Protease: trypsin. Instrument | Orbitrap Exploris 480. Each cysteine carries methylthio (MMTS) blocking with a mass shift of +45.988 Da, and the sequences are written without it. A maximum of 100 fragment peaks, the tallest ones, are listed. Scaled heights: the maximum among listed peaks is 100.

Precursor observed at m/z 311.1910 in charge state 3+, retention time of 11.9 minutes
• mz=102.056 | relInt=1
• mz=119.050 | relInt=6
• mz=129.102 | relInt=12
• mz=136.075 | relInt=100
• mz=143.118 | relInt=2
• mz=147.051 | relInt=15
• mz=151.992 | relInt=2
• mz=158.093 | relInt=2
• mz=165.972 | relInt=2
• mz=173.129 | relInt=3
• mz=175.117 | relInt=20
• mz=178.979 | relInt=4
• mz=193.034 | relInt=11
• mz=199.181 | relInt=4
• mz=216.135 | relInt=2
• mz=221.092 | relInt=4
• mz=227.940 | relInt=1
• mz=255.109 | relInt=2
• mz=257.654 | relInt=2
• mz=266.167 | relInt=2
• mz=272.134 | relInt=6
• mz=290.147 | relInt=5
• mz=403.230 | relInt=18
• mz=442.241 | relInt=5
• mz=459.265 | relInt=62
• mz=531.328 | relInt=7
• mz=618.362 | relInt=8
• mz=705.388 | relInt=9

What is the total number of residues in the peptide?
8 residues.

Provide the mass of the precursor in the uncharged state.
930.551 Da. Working: subtract the proton mass 1.00728 from the m/z, then multiply by 3.

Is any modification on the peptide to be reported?
No, nothing to report.

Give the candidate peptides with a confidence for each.
* LLSSKLDR: 99%

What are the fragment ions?
158.093 y1-NH3, 175.117 y1, 199.181 a2, 257.654 y4-NH3²⁺, 266.167 y4²⁺, 272.134 y2-H2O, 290.147 y2, 403.230 y3, 531.328 y4, 618.362 y5, 705.388 y6

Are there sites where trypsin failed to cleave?
1, C-terminal to K5.

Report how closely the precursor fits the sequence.
Error +1.4 ppm vs. calculated m/z 311.1906.

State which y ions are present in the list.
y1, y2, y3, y4, y5 and y6.